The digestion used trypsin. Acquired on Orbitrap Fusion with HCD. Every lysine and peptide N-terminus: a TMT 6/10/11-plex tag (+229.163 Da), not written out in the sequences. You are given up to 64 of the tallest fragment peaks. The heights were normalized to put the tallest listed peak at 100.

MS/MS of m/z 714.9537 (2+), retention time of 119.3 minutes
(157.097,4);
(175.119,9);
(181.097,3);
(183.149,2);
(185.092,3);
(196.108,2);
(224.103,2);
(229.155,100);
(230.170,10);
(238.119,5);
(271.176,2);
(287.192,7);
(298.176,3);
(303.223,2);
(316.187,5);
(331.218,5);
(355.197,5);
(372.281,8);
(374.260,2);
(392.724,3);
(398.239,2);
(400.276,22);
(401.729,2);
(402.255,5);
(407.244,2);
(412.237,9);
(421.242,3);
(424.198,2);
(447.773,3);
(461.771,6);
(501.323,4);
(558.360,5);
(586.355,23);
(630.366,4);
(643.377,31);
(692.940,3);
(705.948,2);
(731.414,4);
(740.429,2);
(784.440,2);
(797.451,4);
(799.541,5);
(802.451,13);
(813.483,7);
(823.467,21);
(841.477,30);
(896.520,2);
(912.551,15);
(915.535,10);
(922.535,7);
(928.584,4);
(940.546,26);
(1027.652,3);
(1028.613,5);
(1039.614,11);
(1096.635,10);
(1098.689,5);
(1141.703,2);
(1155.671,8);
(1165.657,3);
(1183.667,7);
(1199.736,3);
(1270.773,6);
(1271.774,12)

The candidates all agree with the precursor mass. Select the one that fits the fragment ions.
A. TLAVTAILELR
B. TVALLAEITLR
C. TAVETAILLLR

(C)
Matches among the b and y ions: 4 for A, 7 for B and 15 for C.

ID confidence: confident, 99%
Assignments: 175.119 y1, 799.541 y7, 400.276 y7++, 928.584 y8, 1027.652 y9, 1098.689 y10, 331.218 b1, 402.255 b2, 501.323 b3, 630.366 b4, 731.414 b5, 802.451 b6, 915.535 b7, 1028.613 b8, 1141.703 b9, 271.176 y2-NH3, 784.440 b6-H2O, 303.223 a1, 374.260 a2, 705.948 parent-H2O++, 230.170 tag ion